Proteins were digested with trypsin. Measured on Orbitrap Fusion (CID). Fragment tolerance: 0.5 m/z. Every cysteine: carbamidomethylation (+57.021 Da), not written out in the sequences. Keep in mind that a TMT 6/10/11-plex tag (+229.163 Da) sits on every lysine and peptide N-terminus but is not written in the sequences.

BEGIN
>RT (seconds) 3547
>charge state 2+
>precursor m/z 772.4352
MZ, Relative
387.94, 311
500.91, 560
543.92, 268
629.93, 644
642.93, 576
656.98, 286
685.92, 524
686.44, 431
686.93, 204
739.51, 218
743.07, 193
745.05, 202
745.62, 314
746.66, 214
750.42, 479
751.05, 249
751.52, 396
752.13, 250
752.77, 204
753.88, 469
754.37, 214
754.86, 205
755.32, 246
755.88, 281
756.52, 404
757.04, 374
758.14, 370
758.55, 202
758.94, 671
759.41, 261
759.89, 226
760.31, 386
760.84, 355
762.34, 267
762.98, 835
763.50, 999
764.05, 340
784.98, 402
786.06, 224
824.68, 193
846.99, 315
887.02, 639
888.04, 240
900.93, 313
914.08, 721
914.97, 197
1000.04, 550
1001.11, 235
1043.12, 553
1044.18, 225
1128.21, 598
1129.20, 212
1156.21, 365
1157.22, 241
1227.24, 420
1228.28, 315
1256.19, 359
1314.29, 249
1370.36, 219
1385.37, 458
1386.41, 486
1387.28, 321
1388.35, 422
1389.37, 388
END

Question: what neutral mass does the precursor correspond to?
Evaluating 2 × (m/z − 1.00728) gives 1542.856 Da.

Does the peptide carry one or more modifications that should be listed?
Nope.

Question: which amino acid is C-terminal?
R, arginine.

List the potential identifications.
{"SALEEQLQQIR": "99%"}

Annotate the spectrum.
387.94 is b2, 500.91 is b3, 543.92 is y4, 629.93 is b4, 656.98 is y5, 758.94 is b5, 762.98 is prec-H2O++, 784.98 is y6, 786.06 is y6 M+1, 887.02 is b6, 888.04 is b6 M+1, 914.08 is y7, 914.97 is y7 M+1, 1043.12 is y8, 1044.18 is y8 M+1, 1128.21 is b8, 1129.20 is b8 M+1, 1156.21 is y9, 1157.22 is y9 M+1, 1227.24 is y10, 1228.28 is y10 M+1, 1256.19 is b9

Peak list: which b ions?
b2, b3, b4, b5, b6, b8 and b9.

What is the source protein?
Keratin, type I cytoskeletal 10 (KRT10, P13645), residues 412 to 422.